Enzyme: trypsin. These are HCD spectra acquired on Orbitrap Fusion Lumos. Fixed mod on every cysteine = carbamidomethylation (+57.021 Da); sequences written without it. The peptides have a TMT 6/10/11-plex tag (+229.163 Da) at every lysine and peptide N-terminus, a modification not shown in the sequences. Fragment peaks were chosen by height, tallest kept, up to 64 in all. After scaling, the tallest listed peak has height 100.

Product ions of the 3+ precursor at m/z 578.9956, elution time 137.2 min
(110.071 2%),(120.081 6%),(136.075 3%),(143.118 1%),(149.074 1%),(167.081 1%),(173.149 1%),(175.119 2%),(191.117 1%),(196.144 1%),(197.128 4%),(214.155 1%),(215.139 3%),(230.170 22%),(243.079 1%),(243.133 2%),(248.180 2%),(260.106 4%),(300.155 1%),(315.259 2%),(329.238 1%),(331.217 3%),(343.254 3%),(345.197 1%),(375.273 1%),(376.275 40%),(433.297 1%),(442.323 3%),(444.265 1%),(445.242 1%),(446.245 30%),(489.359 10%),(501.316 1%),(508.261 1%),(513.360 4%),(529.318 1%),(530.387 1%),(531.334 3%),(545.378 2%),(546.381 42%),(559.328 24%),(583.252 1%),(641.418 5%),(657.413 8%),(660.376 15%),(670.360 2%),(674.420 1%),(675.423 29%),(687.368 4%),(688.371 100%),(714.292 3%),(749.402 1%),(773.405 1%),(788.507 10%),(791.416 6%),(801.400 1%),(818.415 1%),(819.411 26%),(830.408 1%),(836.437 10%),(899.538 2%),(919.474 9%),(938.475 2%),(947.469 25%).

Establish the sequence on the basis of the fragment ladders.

The neutral mass is 1733.965 Da for the 3+ precursor at m/z 578.9956.

y series read C-terminus first; origin at water plus a proton (19.018):
y1 376.275: +357.257 = K(+229.16)
y2 489.359: +113.084 = L/I
y3 546.381: +57.022 = G
y4 675.423: +129.042 = E
y5 788.507: +113.084 = L/I
Step from the final y ion to the whole peptide (MH+): 946.47 = a stretch that the mass alone does not identify

The b series goes from the N-terminus, and its starting value is a proton (1.007):
b1 331.217: +330.210 = T with the terminal +229.16
b2 446.245: +115.028 = D
b3 559.328: +113.083 = L/I
b4 688.371: +129.043 = E
b5 819.411: +131.040 = M
b6 947.469: +128.058 = Q

The spectrum matches TDLEMQIEGLK, whose calculated mass is 1733.964 Da. These steps cannot tell L from I.

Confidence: 99%
Assigned peaks:
- 215.14: internal LE-CO
- 230.17: intact tag
- 243.13: internal LE
- 260.11: internal MQ
- 300.16: internal IEG
- 331.22: b1
- 376.28: y1
- 446.25: b2
- 489.36: y2
- 531.33: a3
- 546.38: y3
- 559.33: b3
- 657.41: y4-H2O
- 660.38: a4
- 670.36: b4-H2O
- 675.42: y4
- 688.37: b4
- 788.51: y5
- 791.42: a5
- 801.40: b5-H2O
- 819.41: b5
- 899.54: y6-NH3
- 919.47: a6
- 947.47: b6